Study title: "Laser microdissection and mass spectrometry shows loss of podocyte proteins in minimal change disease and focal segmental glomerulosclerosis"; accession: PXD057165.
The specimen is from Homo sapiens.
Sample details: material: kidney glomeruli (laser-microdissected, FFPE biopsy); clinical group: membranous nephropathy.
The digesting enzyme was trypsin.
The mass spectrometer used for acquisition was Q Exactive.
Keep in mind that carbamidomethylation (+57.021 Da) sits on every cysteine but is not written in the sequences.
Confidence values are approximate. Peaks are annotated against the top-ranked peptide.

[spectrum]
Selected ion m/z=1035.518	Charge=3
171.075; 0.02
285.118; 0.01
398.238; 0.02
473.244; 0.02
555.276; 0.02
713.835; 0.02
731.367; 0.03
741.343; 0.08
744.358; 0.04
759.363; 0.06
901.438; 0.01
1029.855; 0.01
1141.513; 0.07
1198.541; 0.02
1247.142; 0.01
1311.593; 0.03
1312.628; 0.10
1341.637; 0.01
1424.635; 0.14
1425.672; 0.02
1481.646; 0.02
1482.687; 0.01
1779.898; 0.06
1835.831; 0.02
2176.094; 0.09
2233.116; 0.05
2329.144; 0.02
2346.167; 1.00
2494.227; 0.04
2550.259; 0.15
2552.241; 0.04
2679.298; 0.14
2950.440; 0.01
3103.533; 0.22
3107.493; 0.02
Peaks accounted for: y13 = 1312.628, y18 = 1779.898, y22 = 2176.094, y23 +G = 2233.116, y24 +P[+15.9949] = 2346.167, y26 +GF = 2550.259, y27 +E = 2679.298, y30 +TGI = 2950.440, b6 = 555.276, b8 +GF = 759.363, y24-NH3 = 2329.144, a8 = 731.367, internal P[+15.9949]G = 171.075
Candidate: GPTGIEGFP[+15.9949]GP[+15.9949]P[+15.9949]GLP[+15.9949]GAIIP[+15.9949]GQTGNRGPP[+15.9949]GSR
Match confidence: outside chance
Observed mass: 3103.532 Da